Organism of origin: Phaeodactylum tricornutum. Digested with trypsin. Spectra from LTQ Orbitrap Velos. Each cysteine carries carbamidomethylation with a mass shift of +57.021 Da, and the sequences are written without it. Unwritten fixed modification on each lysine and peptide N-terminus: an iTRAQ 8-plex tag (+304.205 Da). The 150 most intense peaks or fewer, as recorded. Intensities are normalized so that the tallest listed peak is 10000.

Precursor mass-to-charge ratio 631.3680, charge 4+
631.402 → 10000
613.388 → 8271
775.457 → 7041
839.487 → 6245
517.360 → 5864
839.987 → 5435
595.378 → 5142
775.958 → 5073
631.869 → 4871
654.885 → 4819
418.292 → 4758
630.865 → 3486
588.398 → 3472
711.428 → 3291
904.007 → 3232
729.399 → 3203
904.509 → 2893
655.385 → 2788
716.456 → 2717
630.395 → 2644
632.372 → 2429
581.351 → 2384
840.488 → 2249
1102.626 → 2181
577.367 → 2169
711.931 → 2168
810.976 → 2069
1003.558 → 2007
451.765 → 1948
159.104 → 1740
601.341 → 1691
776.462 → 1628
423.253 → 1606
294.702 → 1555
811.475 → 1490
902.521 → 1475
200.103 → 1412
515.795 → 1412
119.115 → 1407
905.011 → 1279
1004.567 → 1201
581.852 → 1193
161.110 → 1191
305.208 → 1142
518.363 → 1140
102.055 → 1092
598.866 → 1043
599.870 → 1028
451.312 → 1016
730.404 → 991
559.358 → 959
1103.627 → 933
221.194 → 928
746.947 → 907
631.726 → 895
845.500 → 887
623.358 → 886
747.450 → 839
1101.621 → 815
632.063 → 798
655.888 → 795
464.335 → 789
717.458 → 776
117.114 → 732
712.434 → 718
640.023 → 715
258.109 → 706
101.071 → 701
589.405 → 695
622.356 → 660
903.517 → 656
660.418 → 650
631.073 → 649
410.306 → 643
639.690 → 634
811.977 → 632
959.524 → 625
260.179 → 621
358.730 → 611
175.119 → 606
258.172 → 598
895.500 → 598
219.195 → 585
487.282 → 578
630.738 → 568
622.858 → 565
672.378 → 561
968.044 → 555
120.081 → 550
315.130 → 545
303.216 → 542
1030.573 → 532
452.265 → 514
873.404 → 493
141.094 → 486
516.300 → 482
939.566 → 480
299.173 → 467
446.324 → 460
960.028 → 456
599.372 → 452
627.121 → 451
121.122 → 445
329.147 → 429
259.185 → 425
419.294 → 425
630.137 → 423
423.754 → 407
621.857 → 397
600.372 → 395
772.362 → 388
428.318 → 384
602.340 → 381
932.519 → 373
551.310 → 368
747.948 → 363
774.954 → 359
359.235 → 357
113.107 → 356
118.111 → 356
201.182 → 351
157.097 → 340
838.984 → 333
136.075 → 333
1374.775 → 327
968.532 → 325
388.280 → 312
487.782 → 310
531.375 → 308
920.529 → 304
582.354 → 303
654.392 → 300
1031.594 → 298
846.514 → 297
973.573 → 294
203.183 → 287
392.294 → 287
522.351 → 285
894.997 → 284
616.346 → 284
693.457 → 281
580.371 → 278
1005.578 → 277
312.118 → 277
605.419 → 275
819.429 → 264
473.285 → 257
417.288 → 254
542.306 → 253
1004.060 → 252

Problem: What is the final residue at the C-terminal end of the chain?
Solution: Arginine [R].

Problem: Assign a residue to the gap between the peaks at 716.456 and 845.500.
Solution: For a gap of 129.044, the match is glutamate (E), with residue mass 129.043.

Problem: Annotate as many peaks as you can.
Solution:
175.119	y1 +R
473.285	y4 +NAL
601.341	y6 +GA
672.378	y7 +A
729.399	y8 +G
581.351	y9++ +K
654.885	y10++ +F
711.428	y11++ +L
746.947	y12++ +A
775.457	y13++ +G
810.976	y14++ +A
839.487	y15++ +G
904.007	y16++ +E
968.044	y17++ +Q
1003.558	y18++ +A
418.292	b1 +I
517.360	b2 +V
588.398	b3 +A
716.456	b4 +Q
845.500	b5 +E
902.521	b6 +G
973.573	b7 +A
1030.573	b8 +G
1101.621	b9 +A
894.997	y16-H2O++
895.500	y16-NH3++
959.524	y17-NH3++
627.121	prec-NH3++++
200.103	internal-AQ
258.109	internal-QE
299.173	internal-VAQ
315.130	internal-QEG
329.147	internal-AQE
580.371	internal-FK
693.457	internal-LFK
101.071	Q immonium
102.055	E immonium
113.107	reporter
117.114	reporter
118.111	reporter
119.115	reporter
121.122	reporter
419.294	b1 M+1
518.363	b2 M+1
581.852	y9++ M+1
582.354	y9++ M+2
589.405	b3 M+1
602.340	y6 M+1
655.385	y10++ M+1
655.888	y10++ M+2
711.931	y11++ M+1
712.434	y11++ M+2
717.458	b4 M+1
730.404	y8 M+1
747.450	y12++ M+1
747.948	y12++ M+2
775.958	y13++ M+1
776.462	y13++ M+2
811.475	y14++ M+1
811.977	y14++ M+2
839.987	y15++ M+1
840.488	y15++ M+2
903.517	b6 M+1
904.509	y16++ M+1
905.011	y16++ M+2
960.028	y17-NH3++ M+1
1004.060	y18++ M+1

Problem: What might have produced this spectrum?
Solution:
* IVAQEGAGALFKGAGANALR	99%